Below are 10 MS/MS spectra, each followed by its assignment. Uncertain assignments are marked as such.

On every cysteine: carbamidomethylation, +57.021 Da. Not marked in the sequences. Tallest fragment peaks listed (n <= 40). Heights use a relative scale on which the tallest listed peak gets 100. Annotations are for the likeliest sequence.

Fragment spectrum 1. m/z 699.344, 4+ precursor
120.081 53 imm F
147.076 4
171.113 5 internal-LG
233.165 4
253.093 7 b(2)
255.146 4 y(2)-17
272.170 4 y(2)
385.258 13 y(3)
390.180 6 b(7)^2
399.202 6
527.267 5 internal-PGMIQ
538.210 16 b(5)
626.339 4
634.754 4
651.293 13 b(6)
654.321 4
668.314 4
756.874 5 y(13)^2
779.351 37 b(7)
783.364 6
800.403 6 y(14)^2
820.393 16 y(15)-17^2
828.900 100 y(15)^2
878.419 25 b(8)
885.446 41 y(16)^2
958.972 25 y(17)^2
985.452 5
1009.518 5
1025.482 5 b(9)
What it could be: {"DHPGMIQVFLGSDGVRDVENNELPR": 0.90}
Formula: C119H188N36O40S
Backbone bonds with an ion: 11 of 24
Measured neutral mass: 2793.347 Da
Stretches of unproven order: D1-H2, P3-M5, D13-E22, P24-R25

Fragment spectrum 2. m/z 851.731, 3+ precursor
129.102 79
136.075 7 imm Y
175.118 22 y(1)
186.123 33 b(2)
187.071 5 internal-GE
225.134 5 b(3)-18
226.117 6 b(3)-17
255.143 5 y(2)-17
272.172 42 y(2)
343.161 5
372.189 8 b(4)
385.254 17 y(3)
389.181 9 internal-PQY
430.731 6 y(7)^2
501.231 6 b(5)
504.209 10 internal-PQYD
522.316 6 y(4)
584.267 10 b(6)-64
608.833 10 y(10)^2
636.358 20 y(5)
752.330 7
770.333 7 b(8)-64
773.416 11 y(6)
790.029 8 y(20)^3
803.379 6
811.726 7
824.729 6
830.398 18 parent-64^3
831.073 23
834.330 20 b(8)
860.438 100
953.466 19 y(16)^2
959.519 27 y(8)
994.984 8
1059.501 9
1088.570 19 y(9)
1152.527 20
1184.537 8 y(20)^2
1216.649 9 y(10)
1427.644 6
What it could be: {"GKGEEM[Oxidation]GEPQYDKEVSHNHLPR": 0.99}
Formula: C107H165N33O38S
Backbone bonds with an ion: 15 of 21
Measured neutral mass: 2552.171 Da
Stretches of unproven order: G1-K2, G3-E4, G7-E8, P9-D12

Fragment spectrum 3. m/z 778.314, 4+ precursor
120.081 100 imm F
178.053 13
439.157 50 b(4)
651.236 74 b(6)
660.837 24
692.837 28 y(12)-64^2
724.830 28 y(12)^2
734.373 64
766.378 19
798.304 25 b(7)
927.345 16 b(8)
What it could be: {"HEGDPDFEDGDDADFPM[Oxidation]M[Oxidation]DEGRQPLSR": 0.60}
Measured neutral mass: 3109.227 Da

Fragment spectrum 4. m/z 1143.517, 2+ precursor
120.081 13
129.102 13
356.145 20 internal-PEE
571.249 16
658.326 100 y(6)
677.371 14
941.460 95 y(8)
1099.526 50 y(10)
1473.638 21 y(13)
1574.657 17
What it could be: {"IPEEGWTMQDGTPWPGNNTR": 0.60}
Measured neutral mass: 2285.019 Da

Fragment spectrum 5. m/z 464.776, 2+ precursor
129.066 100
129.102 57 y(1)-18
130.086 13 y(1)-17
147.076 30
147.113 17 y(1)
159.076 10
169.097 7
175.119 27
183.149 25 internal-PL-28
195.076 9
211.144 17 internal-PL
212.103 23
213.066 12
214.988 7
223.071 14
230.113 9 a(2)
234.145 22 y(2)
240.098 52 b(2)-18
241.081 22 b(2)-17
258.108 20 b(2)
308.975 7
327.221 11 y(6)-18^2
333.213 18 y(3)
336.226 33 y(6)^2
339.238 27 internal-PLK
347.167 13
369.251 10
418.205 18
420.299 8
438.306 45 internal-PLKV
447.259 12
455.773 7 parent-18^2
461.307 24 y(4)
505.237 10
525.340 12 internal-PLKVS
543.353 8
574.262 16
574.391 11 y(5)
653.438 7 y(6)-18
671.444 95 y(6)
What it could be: {"EQPLKVSK": 0.95}
Formula: C41H73N11O13
Backbone bonds with an ion: 6 of 7
Protein: Alpha-1-antiproteinase (SERPINA1, P34955)
Measured neutral mass: 927.537 Da
Stretches of unproven order: E1-Q2

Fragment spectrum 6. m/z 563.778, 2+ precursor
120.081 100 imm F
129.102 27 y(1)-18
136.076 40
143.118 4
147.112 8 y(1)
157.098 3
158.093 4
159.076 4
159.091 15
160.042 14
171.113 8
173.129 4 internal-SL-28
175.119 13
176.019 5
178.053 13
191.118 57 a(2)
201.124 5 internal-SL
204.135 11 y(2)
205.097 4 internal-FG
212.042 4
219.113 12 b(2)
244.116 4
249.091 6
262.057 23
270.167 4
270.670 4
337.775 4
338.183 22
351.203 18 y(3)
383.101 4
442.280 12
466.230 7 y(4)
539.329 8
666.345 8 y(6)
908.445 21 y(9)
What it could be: {"AFGGQSLDFGK": 0.90}
Formula: C51H75N13O16
Backbone bonds with an ion: 6 of 10
Protein: Succinate dehydrogenase [ubiquinone] flavoprotein subunit 1, mitochondrial (SDH1-1, O82663)
Measured neutral mass: 1125.541 Da
Stretches of unproven order: A1-F2, G3-Q5, S6-L7

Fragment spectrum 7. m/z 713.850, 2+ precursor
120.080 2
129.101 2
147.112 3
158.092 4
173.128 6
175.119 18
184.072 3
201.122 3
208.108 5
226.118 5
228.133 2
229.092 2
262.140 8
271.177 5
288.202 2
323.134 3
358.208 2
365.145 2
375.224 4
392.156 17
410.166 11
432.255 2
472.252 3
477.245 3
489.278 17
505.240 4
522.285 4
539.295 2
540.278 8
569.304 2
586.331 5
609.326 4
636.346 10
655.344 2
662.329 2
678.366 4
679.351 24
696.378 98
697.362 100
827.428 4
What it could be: unassigned
Measured neutral mass: 1425.685 Da

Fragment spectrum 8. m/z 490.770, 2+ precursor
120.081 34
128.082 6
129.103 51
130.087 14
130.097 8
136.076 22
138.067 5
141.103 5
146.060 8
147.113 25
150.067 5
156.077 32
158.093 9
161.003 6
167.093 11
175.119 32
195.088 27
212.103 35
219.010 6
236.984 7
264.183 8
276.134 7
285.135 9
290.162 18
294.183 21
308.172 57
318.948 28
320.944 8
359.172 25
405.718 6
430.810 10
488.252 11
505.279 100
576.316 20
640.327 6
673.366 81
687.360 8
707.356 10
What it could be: none found
Measured neutral mass: 979.525 Da

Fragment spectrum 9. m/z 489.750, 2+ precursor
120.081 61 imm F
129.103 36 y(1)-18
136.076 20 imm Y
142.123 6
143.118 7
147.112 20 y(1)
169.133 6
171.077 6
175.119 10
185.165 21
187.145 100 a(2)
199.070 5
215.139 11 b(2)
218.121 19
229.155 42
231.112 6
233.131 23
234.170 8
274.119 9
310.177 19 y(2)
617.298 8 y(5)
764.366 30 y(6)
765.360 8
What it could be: {"TLFSGYYK": 0.70}
Measured neutral mass: 977.485 Da

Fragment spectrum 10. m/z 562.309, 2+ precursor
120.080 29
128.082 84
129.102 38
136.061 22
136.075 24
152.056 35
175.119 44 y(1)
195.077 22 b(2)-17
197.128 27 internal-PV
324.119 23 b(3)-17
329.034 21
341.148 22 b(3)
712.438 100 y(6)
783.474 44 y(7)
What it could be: {"NPEAPVLLDR": 0.80}
Measured neutral mass: 1122.603 Da

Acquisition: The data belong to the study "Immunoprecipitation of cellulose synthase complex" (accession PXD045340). Sampled organism(s): Arabidopsis thaliana. The sample: material: seedlings; genotype: expressing LTi6b-GFP; treatment: control bait LTi6b-GFP; time: 10 days old; extract: GFP-Trap immunoprecipitation, on-bead trypsin digest. Digestion of the proteins employed trypsin. Fragmentation by HCD; spectra measured on Q Exactive.